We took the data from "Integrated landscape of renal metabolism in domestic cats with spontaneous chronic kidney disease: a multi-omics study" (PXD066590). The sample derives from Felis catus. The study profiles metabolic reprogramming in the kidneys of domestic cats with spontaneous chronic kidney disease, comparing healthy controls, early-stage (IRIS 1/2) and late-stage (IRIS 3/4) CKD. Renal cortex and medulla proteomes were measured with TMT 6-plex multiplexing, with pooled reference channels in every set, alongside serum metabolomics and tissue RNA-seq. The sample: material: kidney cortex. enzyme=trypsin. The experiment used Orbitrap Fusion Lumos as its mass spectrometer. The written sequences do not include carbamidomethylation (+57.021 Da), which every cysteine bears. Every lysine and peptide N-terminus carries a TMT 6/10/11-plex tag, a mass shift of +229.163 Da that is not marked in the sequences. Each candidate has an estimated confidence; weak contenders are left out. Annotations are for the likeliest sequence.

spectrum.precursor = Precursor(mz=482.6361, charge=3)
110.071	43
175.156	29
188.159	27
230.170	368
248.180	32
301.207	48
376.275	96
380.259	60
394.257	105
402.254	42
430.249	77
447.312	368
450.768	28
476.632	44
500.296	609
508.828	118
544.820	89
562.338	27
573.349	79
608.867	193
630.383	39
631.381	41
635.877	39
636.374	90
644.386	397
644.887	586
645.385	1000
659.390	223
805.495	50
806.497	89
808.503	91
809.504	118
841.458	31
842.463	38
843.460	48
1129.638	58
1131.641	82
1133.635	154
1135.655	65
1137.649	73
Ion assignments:
mz,ion
230.17,whole tag
301.21,b1
376.28,y1
394.26,b3^2
402.25,a2
430.25,b2
447.31,y2
476.63,precursor-18^3
500.30,b5^2
508.83,y5^2
562.34,y3
573.35,y6^2
659.39,y4
Candidates:
1) AEKPDAK [confident]
Mods: only the fixed ones; Calculated mass: 1444.8858 Da; Intensity explained: 38%; Bonds covered: 6 of 6; Source protein: 60S ribosomal protein L6 (A0ABI7Y2M1); Position in protein: 31-37; Species: Felis catus; Neutral mass: 1444.886 Da